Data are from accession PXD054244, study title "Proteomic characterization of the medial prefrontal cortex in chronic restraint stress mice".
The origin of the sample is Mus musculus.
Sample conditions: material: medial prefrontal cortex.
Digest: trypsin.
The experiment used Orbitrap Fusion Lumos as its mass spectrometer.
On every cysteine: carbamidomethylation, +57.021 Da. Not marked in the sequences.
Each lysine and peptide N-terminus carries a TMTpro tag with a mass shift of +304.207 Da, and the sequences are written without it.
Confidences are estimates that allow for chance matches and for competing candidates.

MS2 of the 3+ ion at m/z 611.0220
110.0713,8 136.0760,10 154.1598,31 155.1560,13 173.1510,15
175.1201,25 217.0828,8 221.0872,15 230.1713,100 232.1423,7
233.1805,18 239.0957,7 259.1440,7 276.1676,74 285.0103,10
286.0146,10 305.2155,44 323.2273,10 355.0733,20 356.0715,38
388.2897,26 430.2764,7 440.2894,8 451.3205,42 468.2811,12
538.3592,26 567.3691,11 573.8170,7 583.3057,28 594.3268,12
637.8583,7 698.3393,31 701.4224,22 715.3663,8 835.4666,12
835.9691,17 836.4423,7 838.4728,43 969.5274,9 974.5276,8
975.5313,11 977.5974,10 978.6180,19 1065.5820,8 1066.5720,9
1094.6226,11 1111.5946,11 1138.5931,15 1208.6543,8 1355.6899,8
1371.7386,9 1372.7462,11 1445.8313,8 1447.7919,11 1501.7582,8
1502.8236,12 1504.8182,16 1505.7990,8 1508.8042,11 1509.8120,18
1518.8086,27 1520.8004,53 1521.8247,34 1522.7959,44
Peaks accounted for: 451.3205 (y1 +K), 538.3592 (y2 +S), 701.4224 (y3 +Y), 567.3691 (y4^2 +K), 468.2811 (b1 +Y), 583.3057 (b2 +D), 698.3393 (b3 +D), 440.2894 (a1), 136.0760 (imm. Y), 305.2155 (intact tag)
Hits:
1) YDDKYSK 99%
Modifications: only the fixed ones
Chemical formula: C65[13C]21H134N12[15N]6O24
Backbone bonds with an ion: 6 of 6
Protein match: PiggyBac transposable element-derived protein 5 (Pgbd5, D3YZI9)
Residues: 453-459
Taxon: Mus musculus
Neutral mass: 1830.044 Da
Residues whose order the peaks leave open: none